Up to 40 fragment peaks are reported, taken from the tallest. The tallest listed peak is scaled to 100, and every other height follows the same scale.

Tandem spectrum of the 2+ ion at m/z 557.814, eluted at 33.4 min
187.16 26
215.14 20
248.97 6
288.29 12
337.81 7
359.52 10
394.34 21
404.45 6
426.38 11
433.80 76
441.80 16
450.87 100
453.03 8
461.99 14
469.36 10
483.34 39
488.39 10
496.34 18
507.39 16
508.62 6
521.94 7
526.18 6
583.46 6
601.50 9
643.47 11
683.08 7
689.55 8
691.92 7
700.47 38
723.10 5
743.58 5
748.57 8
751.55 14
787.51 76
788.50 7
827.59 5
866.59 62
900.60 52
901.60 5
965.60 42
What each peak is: {"288.29": "y2 +LR", "359.52": "y3 +A", "496.34": "y4 +H", "643.47": "y5 +F", "700.47": "y6 +G", "787.51": "y7 +S", "394.34": "y7^2+", "900.60": "y8 +L", "450.87": "y8^2+", "507.39": "y9^2+ +L", "215.14": "b2 +TL", "827.59": "b8", "441.80": "y8-18^2+", "601.50": "b6-18", "461.99": "b9-18^2+", "187.16": "a2", "788.50": "y7 iso1", "901.60": "y8 iso1"}
Best hit: TLLSGFHALR
Assignment confidence: good, 90%
Formula: C51H83N15O13
Share of listed intensity explained: 56%
Measured neutral mass: 1113.613 Da

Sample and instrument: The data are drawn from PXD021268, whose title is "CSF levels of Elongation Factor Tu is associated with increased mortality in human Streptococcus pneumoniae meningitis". Sample: Homo sapiens. Sample details: material: cerebrospinal fluid; clinical group: pneumococcal meningitis; time: hospital admission, before antibiotics. Protease for the digest: trypsin. Recorded with CID fragmentation (instrument: LTQ Orbitrap). The fragment scans are low resolution (about ±0.5 m/z).